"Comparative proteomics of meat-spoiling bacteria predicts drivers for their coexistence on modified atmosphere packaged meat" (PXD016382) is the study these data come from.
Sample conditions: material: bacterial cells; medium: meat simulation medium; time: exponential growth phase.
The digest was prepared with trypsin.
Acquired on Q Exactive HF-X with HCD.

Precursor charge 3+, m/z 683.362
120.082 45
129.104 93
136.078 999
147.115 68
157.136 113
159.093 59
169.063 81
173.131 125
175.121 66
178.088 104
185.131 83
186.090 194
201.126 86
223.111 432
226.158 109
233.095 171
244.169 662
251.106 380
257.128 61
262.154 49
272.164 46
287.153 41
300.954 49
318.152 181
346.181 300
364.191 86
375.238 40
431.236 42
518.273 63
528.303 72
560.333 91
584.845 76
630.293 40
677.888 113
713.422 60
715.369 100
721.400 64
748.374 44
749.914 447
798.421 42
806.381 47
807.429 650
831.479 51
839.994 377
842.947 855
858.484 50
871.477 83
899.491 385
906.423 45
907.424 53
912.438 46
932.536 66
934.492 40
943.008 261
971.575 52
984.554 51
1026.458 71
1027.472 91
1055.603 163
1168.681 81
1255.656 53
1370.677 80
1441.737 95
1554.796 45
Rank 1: YSLADGSWIAIRPSGTEPK
Conf.: confident
Modified residues: none
Theoretical neutral mass: 2047.0375 Da
Bonds covered: 14 of 18
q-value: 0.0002
What each peak is: y1 at 147.115, y2 at 244.169, y7 at 715.369, y8 at 871.477, y9 at 984.554, y10 at 1055.603, y10(2+) at 528.303, y11 at 1168.681, y11(2+) at 584.845, y12(2+) at 677.888, y13(2+) at 721.400, y14(2+) at 749.914, y15(2+) at 807.429, y16(2+) at 842.947, y17(2+) at 899.491, y18(2+) at 943.008, b2 at 251.106, b3 at 364.191, y1-18 at 129.104, y2-18 at 226.158, y15-18(2+) at 798.421, y18-17(2+) at 934.492, b2-18 at 233.095, b3-18 at 346.181, a2 at 223.111, internal LA-28 at 157.136, internal SL-28 at 173.131, internal LA at 185.131, internal SL at 201.126, internal SLA at 272.164, imm(Y) at 136.078, imm(W) at 159.093